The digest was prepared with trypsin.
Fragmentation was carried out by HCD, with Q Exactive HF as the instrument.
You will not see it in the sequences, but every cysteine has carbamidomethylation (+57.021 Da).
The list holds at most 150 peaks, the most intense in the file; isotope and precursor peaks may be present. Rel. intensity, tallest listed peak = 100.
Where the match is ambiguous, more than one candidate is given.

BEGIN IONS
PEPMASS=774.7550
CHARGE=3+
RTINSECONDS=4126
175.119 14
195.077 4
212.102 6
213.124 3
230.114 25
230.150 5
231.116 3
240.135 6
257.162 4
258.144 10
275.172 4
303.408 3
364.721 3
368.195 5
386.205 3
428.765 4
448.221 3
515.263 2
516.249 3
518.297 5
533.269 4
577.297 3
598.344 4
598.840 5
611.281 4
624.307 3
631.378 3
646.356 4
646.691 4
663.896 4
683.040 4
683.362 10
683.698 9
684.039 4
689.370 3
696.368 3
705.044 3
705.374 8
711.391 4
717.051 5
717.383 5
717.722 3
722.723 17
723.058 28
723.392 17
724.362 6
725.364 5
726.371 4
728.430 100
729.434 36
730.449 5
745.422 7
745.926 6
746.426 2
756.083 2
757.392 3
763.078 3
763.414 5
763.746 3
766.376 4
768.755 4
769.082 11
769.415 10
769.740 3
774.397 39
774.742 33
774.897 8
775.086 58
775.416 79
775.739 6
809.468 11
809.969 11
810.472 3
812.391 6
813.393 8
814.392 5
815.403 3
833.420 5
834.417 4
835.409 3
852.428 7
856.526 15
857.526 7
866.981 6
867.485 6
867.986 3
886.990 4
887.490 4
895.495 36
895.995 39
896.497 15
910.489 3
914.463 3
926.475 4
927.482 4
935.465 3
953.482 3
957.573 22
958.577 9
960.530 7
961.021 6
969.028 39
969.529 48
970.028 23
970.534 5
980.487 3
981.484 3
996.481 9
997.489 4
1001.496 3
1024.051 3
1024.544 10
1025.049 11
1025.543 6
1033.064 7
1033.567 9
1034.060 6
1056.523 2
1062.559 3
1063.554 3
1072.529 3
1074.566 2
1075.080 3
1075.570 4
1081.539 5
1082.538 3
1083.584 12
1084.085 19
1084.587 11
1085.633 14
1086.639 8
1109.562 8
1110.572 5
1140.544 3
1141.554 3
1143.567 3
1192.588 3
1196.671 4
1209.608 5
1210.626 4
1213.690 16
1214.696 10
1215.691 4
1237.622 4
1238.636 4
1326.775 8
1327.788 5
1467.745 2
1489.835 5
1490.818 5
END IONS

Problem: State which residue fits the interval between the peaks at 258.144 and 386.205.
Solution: A gap of 128.061 fits glutamine (Q), residue mass 128.059.

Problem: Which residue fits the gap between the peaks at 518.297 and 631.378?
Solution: The spacing comes out at 113.081. That corresponds to leucine or isoleucine (L/I), residue mass 113.084.

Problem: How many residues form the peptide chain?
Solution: Residue count: 20.

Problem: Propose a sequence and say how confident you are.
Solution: GVTQFGN[+0.9840]KYIQQTKPLTLER
Posterior probability: 99%
Not ruled out: none in contention

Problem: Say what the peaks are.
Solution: 175.119 -> y1 | 212.102 -> internal-TQ-H2O | 230.114 -> internal-TQ | 230.150 -> a3 | 231.116 -> internal-TQ iso1 | 240.135 -> b3-H2O | 258.144 -> b3 | 364.721 -> y6(2+) | 368.195 -> b4-H2O | 386.205 -> b4 | 428.765 -> y7(2+) | 448.221 -> internal-FGN[+0.9840]K | 515.263 -> b5-H2O | 516.249 -> b5-NH3 | 518.297 -> y4 | 533.269 -> b5 | 598.344 -> y10-H2O(2+) | 598.840 -> y10-NH3(2+) | 631.378 -> y5 | 663.896 -> y11(2+) | 722.723 -> y18(3+) | 723.058 -> y18(3+) iso1 | 723.392 -> y18(3+) iso2 | 728.430 -> y6 | 729.434 -> y6 iso1 | 745.422 -> y12(2+) | 745.926 -> y12(2+) iso1 | 746.426 -> y12(2+) iso2 | 768.755 -> prec-H2O(3+) | 769.082 -> prec-NH3(3+) | 769.415 -> prec-NH3(3+) iso1 | 809.468 -> y13(2+) | 809.969 -> y13(2+) iso1 | 810.472 -> y13(2+) iso2 | 833.420 -> b8 | 834.417 -> b8 iso1 | 856.526 -> y7 | 857.526 -> y7 iso1 | 866.981 -> y14(2+) | 867.485 -> y14(2+) iso1 | 867.986 -> y14(2+) iso2 | 886.990 -> y15-NH3(2+) | 887.490 -> y15-NH3(2+) iso1 | 895.495 -> y15(2+) | 895.995 -> y15(2+) iso1 | 896.497 -> y15(2+) iso2 | 957.573 -> y8 | 958.577 -> y8 iso1 | 969.028 -> y16(2+) | 969.529 -> y16(2+) iso1 | 970.028 -> y16(2+) iso2 | 970.534 -> y16(2+) iso3 | 996.481 -> b9 | 997.489 -> b9 iso1 | 1024.051 -> y17-H2O(2+) | 1024.544 -> y17-NH3(2+) | 1025.049 -> y17-NH3(2+) iso1 | 1025.543 -> y17-NH3(2+) iso2 | 1033.064 -> y17(2+) | 1033.567 -> y17(2+) iso1 | 1034.060 -> y17(2+) iso2 | 1074.566 -> b19(2+) | 1083.584 -> y18(2+) | 1084.085 -> y18(2+) iso1 | 1084.587 -> y18(2+) iso2 | 1085.633 -> y9 | 1086.639 -> y9 iso1 | 1109.562 -> b10 | 1110.572 -> b10 iso1 | 1196.671 -> y10-NH3 | 1213.690 -> y10 | 1214.696 -> y10 iso1 | 1215.691 -> y10 iso2 | 1237.622 -> b11 | 1238.636 -> b11 iso1 | 1326.775 -> y11 | 1327.788 -> y11 iso1 | 1489.835 -> y12